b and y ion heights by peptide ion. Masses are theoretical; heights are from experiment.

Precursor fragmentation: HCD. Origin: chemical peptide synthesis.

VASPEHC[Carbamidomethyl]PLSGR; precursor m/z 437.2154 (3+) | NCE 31
171.113,482 b2
175.119,532 y1
232.140,95 y2
265.158,68 y5++
319.172,110 y3
413.703,361 y7++
478.224,89 y8++
526.751,740 y9++
529.309,999 y5
570.267,411 y10++
605.785,185 y11++
689.340,722 y6
826.399,257 y7
955.441,100 y8

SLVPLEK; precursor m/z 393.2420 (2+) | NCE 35
147.113,94 y1
201.123,784 b2
243.650,88 y4++
276.155,370 y2
293.184,10 y5++
300.192,24 b3
389.239,183 y3
486.292,999 y4
585.361,414 y5
698.445,11 y6

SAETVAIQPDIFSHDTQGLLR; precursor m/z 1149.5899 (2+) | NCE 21
175.119,92 y1
488.235,92 b5
559.272,292 b6
672.356,411 b7
687.415,119 y6
800.415,228 b8
802.442,92 y7
813.915,106 y14++
870.457,132 y15++
905.976,254 y16++
955.510,108 y17++
1006.034,70 y18++
1026.533,132 y9
1070.555,71 y19++
1125.579,75 b11
1173.601,85 y10
1286.685,104 y11
1498.765,999 y13
1626.823,424 y14
1739.907,106 y15
1810.945,107 y16